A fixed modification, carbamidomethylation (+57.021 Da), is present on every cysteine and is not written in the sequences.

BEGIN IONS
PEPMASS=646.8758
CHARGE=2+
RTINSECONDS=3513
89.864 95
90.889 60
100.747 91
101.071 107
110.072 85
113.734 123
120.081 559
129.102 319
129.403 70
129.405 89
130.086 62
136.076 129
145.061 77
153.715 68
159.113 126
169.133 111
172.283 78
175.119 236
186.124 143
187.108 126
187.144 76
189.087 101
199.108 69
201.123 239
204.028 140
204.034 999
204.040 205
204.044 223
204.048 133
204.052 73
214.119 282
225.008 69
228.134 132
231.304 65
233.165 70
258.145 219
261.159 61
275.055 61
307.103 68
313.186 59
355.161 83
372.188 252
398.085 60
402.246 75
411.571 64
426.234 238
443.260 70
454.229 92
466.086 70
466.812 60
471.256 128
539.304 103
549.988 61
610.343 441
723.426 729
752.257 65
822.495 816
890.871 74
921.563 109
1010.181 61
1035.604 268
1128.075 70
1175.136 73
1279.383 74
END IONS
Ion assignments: 175.119: y1 +R, 402.246: y3 +NL, 539.304: y4 +H, 610.343: y5 +A, 723.426: y6 +L, 822.495: y7 +V, 921.563: y8 +V, 1035.604: y9 +N, 145.061: b2 +SG, 258.145: b3 +I, 372.188: b4 +N, 471.256: b5 +V, 355.161: b4-NH3, 454.229: b5-NH3, 443.260: a5, 313.186: internal-NVV, 110.072: immonium H
Top candidate: SGINVVLAHNLR
Reliability: confident, 99%
Alternatives: -
Formula: C56H97N19O16
Calculated mass: 1291.7361 Da
Precursor mass error: +0.8 ppm
Explained intensity: 38%
Backbone bonds with an ion: 9 of 11
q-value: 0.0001
Order taken from the database: S1-G2, N10-L11

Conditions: The proteins underwent trypsin digestion. MS used: Q Exactive.